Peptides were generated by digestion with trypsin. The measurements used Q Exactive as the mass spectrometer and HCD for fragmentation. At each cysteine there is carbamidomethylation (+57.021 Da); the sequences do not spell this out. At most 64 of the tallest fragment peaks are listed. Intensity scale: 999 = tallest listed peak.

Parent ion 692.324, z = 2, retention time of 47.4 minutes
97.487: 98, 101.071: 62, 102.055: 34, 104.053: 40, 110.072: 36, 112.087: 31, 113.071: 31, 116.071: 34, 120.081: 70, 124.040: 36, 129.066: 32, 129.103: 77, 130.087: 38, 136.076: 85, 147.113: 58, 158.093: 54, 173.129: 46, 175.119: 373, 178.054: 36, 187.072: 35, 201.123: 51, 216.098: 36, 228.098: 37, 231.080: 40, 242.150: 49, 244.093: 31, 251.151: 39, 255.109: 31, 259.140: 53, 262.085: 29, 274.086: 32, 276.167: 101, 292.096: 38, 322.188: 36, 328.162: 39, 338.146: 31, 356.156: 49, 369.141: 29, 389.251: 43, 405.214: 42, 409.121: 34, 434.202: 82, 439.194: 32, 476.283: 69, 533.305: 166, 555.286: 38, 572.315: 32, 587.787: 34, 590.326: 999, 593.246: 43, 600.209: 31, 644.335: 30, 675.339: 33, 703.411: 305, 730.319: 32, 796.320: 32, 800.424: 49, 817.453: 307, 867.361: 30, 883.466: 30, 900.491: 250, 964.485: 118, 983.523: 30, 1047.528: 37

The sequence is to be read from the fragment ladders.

Precursor at m/z 692.324 and 2+, hence neutral mass 1382.633 Da.

y series read C-terminus first; origin at water plus a proton (19.018):
y1 175.119: +156.101 = R
y2 276.167: +101.048 = T
y3 389.251: +113.084 = L/I
y4 476.283: +87.032 = S
y5 533.305: +57.022 = G
y6 590.326: +57.021 = G
y7 703.411: +113.085 = L/I
y8 817.453: +114.042 = N
y9 964.485: +147.032 = M(+15.99)
Delta (MH+ - last y): 419.16 = a stretch that the mass alone does not identify

The b ladder begins at 1.007 (a proton) and is read from the N-terminus:
b(n) 129.066: +128.059 = a gap that fits Q, or A + G (order open)
b(n) 216.098: +87.032 = S

From b 216.098, y 964.485 and the neutral mass: 204.06 = a gap that fits G + M(+15.99) (order open)

From these steps alone: <128.059>S<204.06>M[Oxidation]NLGGSLTR. Mass does not tell L from I, so L stands for either.

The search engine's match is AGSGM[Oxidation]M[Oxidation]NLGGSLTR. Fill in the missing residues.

AG weighs 128.059, for the gap of 128.059.
GM[Oxidation] weighs 204.057, for the gap of 204.06.
The whole peptide comes to 1382.628 Da, against 1382.633 measured.

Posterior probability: 99%
Assignments: 175.119 [y1 +R] | 276.167 [y2 +T] | 389.251 [y3 +L] | 476.283 [y4 +S] | 533.305 [y5 +G] | 590.326 [y6 +G] | 703.411 [y7 +L] | 817.453 [y8 +N] | 964.485 [y9 +M[Oxidation]] | 129.066 [b2 +AG] | 216.098 [b3 +S] | 158.093 [y1-17] | 259.140 [y2-17] | 572.315 [y6-18] | 800.424 [y8-17] | 900.491 [y9-64] | 1047.528 [y10-64] | 255.109 [b4-18] | 356.156 [b5-64] | 730.319 [b8-64] | 101.071 [a2] | 173.129 [internal-SL-28] | 201.123 [internal-SL] | 262.085 [internal-M[Oxidation]N] | 274.086 [internal-SGM[Oxidation]-18] | 292.096 [internal-SGM[Oxidation]] | 409.121 [internal-M[Oxidation]M[Oxidation]N] | 104.053 [Imm-M] | 112.087 [Imm-R-17]